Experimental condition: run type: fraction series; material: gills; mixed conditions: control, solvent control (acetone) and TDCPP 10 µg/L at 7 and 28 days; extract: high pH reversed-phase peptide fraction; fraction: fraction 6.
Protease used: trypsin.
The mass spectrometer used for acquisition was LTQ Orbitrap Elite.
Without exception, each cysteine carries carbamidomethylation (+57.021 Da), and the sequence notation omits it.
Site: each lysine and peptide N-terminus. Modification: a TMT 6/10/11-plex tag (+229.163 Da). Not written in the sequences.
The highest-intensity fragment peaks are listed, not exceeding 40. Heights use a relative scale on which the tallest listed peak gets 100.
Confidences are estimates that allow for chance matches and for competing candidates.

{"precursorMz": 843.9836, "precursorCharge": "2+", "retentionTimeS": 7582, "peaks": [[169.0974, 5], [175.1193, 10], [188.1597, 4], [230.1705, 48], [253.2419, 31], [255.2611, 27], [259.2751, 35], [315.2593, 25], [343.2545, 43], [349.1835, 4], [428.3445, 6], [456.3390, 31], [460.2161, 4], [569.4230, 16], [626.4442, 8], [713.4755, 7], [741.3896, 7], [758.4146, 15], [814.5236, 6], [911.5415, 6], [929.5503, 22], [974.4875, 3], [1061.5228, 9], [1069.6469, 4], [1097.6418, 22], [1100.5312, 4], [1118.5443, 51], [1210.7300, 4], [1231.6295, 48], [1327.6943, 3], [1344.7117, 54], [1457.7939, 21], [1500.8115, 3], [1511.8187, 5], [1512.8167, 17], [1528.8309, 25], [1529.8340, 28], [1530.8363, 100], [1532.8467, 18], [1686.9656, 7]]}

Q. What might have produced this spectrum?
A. LLLGSESPAIQSSR
Match confidence: confident

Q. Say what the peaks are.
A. 169.0974: int(PA) | 175.1193: y1 | 230.1705: whole tag | 315.2593: a1 | 343.2545: b1 | 349.1835: y3 | 428.3445: a2 | 456.3390: b2 | 460.2161: y4-NH3 | 569.4230: b3 | 626.4442: b4 | 713.4755: b5 | 741.3896: y7-NH3 | 758.4146: y7 | 911.5415: b7-H2O | 929.5503: b7 | 974.4875: y9 | 1061.5228: y10 | 1069.6469: a9 | 1097.6418: b9 | 1100.5312: y11-H2O | 1118.5443: y11 | 1210.7300: b10 | 1231.6295: y12 | 1327.6943: y13-NH3 | 1344.7117: y13 | 1686.9656: prec